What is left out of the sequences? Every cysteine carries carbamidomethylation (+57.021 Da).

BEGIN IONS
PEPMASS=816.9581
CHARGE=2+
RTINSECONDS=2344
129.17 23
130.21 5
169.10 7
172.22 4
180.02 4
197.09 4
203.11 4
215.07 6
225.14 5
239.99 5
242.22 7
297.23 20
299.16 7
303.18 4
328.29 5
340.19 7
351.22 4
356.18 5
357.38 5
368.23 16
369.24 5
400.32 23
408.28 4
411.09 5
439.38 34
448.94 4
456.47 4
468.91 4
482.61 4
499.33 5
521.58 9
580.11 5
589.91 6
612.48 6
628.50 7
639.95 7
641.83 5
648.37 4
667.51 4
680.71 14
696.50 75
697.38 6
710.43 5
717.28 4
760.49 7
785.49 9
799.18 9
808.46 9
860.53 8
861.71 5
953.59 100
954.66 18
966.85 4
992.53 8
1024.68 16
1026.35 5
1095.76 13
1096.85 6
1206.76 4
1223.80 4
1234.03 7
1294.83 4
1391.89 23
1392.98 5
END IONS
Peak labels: 303.18: y3 +AGR; 400.32: y4 +P; 499.33: y5 +V; 628.50: y6 +E; 953.59: y9 +PEV; 1024.68: y10 +A; 1095.76: y11 +A; 1223.80: y12 +Q; 612.48: y12 2+; 1294.83: y13 +A; 1391.89: y14 +P; 696.50: y14 2+; 242.22: b2 +LK; 680.71: b7; 710.43: y7-NH3; 1206.76: y12-NH3; 521.58: b5-NH3; 954.66: y9 isotope; 1096.85: y11 isotope; 1392.98: y14 isotope
Best hit: LKPAQAAPEVEVPAGR, 0.99
Formula: C72H121N21O22
Calculated monoisotopic mass: 1631.8995 Da
Bond coverage: 10 of 15
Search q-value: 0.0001
Source protein: Uncharacterized protein (KEC54_22440, A0AAX3WF11)
Location: 92-107
Observed mass: 1631.902 Da

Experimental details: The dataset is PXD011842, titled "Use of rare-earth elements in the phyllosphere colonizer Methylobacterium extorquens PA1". Species: Methylorubrum extorquens PA1. Recorded for this sample: strain: PA1; material: bacterial cells. Protease: trypsin. Which instrument and fragmentation? Orbitrap Fusion and HCD. Fragment masses are of low resolution, good to about 0.5 m/z.